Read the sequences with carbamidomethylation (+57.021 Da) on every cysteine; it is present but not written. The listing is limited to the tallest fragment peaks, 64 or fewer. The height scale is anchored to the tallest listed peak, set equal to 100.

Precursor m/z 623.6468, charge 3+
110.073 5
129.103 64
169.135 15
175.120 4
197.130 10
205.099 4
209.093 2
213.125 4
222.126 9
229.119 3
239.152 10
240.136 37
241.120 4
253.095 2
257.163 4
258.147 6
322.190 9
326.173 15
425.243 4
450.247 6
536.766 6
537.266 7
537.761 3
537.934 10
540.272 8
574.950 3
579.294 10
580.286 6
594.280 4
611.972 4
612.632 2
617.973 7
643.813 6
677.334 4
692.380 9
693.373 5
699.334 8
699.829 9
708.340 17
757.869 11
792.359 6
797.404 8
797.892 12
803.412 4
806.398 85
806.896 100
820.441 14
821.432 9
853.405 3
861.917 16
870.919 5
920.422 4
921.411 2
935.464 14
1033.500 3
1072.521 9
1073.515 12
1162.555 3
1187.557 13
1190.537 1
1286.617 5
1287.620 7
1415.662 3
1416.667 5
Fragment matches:
mz,ion
110.073,imm(H)
169.135,int(PV-CO)
175.120,y1
197.130,int(PV)
229.119,int(VE)
240.136,b2-H2O
241.120,b2-NH3
253.095,int(DH)
258.147,b2
322.190,y2
326.173,int(Q[+0.9840]PV)
425.243,int(PVEV)
450.247,y3
536.766,y8++
537.266,y8++ iso1
537.934,y13+++
540.272,int(PVEVD)
579.294,y4
594.280,y9++
617.973,precursor-NH3+++
643.813,y10++
677.334,int(PVEVDH)
692.380,y5
699.334,y11-H2O++
699.829,y11-NH3++
708.340,y11++
757.869,y12++
797.404,b7
797.892,y13-NH3++
803.412,y6-NH3
806.398,y13++
806.896,y13++ iso1
820.441,y6
861.917,y14-H2O++
870.919,y14++
935.464,y7
1072.521,y8
1187.557,y9
1286.617,y10
1287.620,y10 iso1
1415.662,y11
1416.667,y11 iso1
Call: KQ[+0.9840]PVEVDHDQLEQFR (99%)
Chemical formula: C81H125N23O28 | Monoisotopic mass: 1867.9064 Da | Mass error: +6.5 ppm | Cleavages seen: 14 of 14 | Source protein: Carbonic anhydrase 5B, mitochondrial (CA5B, Q9Y2D0) | Species: Homo sapiens | Order taken from the database: none

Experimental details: The biological material was derived from Homo sapiens. The protein sample was treated with trypsin for digestion. Dissociation method: HCD.